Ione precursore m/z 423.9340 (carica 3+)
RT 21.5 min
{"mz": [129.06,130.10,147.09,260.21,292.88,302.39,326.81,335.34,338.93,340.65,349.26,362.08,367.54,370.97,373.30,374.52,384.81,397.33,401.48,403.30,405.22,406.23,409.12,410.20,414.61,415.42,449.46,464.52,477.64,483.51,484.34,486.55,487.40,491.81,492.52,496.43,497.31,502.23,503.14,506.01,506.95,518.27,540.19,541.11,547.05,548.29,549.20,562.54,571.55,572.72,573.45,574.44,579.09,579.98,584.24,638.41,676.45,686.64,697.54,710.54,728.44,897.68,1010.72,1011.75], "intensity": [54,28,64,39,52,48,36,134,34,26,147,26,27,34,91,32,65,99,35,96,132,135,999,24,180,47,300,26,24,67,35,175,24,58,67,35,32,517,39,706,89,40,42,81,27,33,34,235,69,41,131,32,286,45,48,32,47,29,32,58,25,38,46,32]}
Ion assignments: 506.01 (b8++), 502.23 (y4+), 449.46 (b7++), 579.09 (y9++), 562.54 (b9++), 486.55 (y8++), 349.26 (b5++), 573.45 (y5+), 373.30 (y3+), 384.81 (b6++), 147.09 (y1+), 129.06 (y1-H2O+), 584.24 (b4+), 1010.72 (b8+), 260.21 (y2+), 503.14 (y4+ isotope), 897.68 (b7+), 697.54 (b5+), 574.44 (y5+ isotope), 1011.75 (b8+ isotope), 686.64 (y6+)
Proposed peptide: LK[+57.0215]REIAEILK
Match confidence: 50%
Other contenders: LKRE[+57.0215]IAEILK (confidence 35%)
Protein: Small ribosomal subunit protein uS8 (rpsH, P12879)
Position in protein: 32-41
Taxon: Bacillus subtilis

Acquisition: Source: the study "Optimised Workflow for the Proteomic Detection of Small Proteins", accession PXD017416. The sample was sourced from Bacillus subtilis subsp. subtilis str. 168. Sample conditions: strain: 168 trp+; material: cells (intracellular proteins); extract: Lys-C digest; method: LTQ Orbitrap Elite, CID. Fragmentation = CID. The fragment scans are low resolution (about ±0.5 m/z).